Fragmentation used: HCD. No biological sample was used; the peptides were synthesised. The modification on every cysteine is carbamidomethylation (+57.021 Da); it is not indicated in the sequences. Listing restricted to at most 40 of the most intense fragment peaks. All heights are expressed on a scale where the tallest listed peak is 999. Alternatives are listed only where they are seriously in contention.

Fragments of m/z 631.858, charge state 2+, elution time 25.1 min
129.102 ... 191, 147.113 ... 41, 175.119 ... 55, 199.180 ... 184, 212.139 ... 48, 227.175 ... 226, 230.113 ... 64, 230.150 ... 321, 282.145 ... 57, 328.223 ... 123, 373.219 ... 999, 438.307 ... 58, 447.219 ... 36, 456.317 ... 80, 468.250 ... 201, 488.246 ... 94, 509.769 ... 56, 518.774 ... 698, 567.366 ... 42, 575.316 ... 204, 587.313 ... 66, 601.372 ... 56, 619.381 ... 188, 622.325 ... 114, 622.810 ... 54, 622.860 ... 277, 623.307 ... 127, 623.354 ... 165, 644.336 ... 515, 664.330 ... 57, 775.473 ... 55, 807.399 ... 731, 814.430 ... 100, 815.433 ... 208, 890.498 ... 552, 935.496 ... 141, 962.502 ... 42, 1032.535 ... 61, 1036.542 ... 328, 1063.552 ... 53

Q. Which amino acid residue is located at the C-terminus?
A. R (arginine).

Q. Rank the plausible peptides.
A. ILTKYGVDPTR (0.99)

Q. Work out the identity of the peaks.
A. 175.119: y1 | 199.180: a2 | 212.139: internal TK-H2O | 227.175: b2 | 230.150: internal TK | 328.223: b3 | 373.219: y3 | 438.307: b4-H2O | 456.317: b4 | 468.250: y8++ | 488.246: y4 | 509.769: y9-H2O++ | 518.774: y9++ | 575.316: y10++ | 587.313: y5 | 601.372: b5-H2O | 619.381: b5 | 644.336: y6 | 775.473: b7 | 807.399: y7 | 890.498: b8 | 935.496: y8 | 1036.542: y9

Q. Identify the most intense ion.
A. m/z: 373.219 | Ion: y3 | Description: the last 3 residues (PTR), charge 1+

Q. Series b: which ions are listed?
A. b2, b3, b4, b5, b7 and b8.